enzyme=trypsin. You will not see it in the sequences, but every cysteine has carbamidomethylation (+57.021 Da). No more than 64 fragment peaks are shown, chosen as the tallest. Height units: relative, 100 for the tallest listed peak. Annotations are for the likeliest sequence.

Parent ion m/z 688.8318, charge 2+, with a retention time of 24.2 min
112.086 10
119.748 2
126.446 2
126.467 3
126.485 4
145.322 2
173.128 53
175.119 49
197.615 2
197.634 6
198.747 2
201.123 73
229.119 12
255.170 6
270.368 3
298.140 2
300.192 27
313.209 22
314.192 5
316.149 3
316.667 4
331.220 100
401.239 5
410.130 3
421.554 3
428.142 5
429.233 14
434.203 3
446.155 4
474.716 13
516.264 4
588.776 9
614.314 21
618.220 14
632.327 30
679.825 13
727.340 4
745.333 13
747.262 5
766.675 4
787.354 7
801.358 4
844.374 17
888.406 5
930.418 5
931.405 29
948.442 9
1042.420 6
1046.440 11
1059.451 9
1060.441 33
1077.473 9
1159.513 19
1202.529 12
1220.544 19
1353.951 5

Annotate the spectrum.
175.119 → y1 +R
331.220 → y2 +R
632.327 → y4 +WD
948.442 → y8
474.716 → y8++
1077.473 → y9 +E
588.776 → y10++ +V
201.123 → b2 +SL
300.192 → b3 +V
429.233 → b4 +E
516.264 → b5 +S
745.333 → b8 +GGD
931.405 → b9 +W
1046.440 → b10 +D
1202.529 → b11 +R
313.209 → y2-H2O
314.192 → y2-NH3
614.314 → y4-H2O
787.354 → y6-NH3
844.374 → y7-NH3
930.418 → y8-H2O
1059.451 → y9-H2O
1060.441 → y9-NH3
1159.513 → y10-NH3
173.128 → a2
401.239 → a4
679.825 → parent-H2O++
229.119 → internal-VE
298.140 → internal-VES-H2O
316.149 → internal-VES
112.086 → imm R-NH3

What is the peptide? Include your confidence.
SLVESGGDWDRR (0.99)